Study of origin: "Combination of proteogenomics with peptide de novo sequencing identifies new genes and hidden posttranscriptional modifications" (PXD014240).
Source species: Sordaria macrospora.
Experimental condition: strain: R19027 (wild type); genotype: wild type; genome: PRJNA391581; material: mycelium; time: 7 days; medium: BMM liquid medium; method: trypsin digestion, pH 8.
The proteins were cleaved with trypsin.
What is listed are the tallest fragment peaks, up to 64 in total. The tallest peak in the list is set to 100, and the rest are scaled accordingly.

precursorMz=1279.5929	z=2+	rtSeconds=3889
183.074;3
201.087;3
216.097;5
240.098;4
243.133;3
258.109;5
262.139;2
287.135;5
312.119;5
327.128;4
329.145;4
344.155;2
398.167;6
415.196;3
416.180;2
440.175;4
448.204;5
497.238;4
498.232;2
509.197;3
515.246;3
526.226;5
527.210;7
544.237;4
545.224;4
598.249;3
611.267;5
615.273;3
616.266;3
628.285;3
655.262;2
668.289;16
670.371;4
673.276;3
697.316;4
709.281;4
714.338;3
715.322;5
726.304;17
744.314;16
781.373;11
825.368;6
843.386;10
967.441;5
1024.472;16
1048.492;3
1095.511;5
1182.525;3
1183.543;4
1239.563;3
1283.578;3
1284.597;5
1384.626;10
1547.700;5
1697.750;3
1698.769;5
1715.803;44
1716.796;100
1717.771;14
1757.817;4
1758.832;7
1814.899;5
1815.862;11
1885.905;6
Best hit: EAEQSQAVPAYTTSAGWLGYGEDK
Conf.: 0.99
Monoisotopic mass: 2557.1609 Da | Mass error: +4.1 ppm | Matched intensity: 53% | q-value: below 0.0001 | Source protein: Mandelate racemase/muconate lactonizing enzyme C-terminal domain-containing protein (SMACR_03881, A0A8S8ZP60) | Protein positions: 182-205 | Stretches of unproven order: E1-A2, E3-S5, P9-A10, G21-E22, D23-K24
Annotation: y2 +DK = 262.139 | y4 +GE = 448.204 | y5 +Y = 611.267 | y6 +G = 668.289 | y7 +L = 781.373 | y8 +W = 967.441 | y9 +G = 1024.472 | y10 +A = 1095.511 | y11 +S = 1182.525 | y12 +T = 1283.578 | y13 +T = 1384.626 | y14 +Y = 1547.700 | y16 +PA = 1715.803 | y18 +AV = 1885.905 | b2 +EA = 201.087 | b5 +EQS = 545.224 | b6 +Q = 673.276 | b7 +A = 744.314 | b8 +V = 843.386 | y16-NH3 = 1698.769 | b2-H2O = 183.074 | b3-H2O = 312.119 | b4-H2O = 440.175 | b5-H2O = 527.210 | b6-H2O = 655.262 | b7-H2O = 726.304 | b8-H2O = 825.368 | int. QS = 216.097 | int. EQ-H2O = 240.098 | int. EQ = 258.109 | int. SQA = 287.135 | int. AEQ = 329.145 | int. QSQ = 344.155 | int. QSQA = 415.196 | int. AEQS = 416.180